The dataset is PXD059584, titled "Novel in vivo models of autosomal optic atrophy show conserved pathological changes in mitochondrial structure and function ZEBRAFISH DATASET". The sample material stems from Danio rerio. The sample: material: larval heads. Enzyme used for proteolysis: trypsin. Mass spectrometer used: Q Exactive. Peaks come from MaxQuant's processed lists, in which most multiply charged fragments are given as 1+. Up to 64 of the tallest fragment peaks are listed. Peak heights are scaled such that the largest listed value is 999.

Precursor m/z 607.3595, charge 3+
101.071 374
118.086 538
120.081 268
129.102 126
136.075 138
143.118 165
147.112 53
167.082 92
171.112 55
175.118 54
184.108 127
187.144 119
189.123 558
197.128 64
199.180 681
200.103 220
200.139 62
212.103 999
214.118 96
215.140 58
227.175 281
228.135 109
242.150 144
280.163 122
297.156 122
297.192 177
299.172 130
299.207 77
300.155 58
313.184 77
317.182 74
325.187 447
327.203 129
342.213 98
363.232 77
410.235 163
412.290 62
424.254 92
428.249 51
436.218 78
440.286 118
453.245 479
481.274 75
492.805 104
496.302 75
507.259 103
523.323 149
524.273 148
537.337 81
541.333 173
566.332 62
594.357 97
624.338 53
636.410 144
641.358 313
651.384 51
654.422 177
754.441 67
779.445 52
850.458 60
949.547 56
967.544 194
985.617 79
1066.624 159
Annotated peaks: 118.086 [y1]; 189.123 [y2]; 317.182 [y3]; 641.358 [y6]; 754.441 [y7]; 227.175 [b2]; 440.286 [b5]; 541.333 [b6]; 654.422 [b7]; 967.544 [b11]; 1066.624 [b12]; 171.112 [y2-H2O]; 299.172 [y3-H2O]; 300.155 [y3-NH3]; 624.338 [y6-NH3]; 523.323 [b6-H2O]; 636.410 [b7-H2O]; 949.547 [b11-H2O]; 199.180 [a2]; 412.290 [a5]; 214.118 [internal-GGV]; 228.135 [internal-LGG]; 313.184 [internal-IAQ]; 325.187 [internal-LPN]; 327.203 [internal-LGGV]; 424.254 [internal-VLPN]; 453.245 [internal-PNIQ]; 101.071 [immonium Q]
Shortlist:
- LLGGVTIAQGGVLPNIQAV (confidence 99%)
Mods: none
Formula: C82H142N22O24
Calculated mass: 1819.0567 Da
Matched intensity: 56%
Bond coverage: 10 of 18
Residues whose order the peaks leave open: G3-V5, A8-G11, P14-I16